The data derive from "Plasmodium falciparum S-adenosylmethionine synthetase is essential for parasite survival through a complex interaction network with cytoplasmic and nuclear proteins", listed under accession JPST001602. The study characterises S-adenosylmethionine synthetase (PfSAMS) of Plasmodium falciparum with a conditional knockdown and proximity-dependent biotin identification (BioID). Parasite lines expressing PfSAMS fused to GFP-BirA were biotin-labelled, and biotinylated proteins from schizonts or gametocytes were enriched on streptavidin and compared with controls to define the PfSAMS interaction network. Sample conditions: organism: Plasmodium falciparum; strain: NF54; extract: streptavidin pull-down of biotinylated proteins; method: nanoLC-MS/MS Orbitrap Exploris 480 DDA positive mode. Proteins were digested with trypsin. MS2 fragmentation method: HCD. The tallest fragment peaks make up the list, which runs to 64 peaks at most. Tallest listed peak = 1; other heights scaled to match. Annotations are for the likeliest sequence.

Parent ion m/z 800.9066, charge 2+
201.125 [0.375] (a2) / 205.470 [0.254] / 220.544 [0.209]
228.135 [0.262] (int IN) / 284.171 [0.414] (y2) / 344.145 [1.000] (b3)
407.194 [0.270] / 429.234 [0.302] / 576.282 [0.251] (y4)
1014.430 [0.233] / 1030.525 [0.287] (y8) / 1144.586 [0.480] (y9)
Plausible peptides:
1) IDDINNLNIYEHK 0.90
Theoretical neutral mass: 1599.7893 Da
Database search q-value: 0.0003
Neutral mass: 1599.799 Da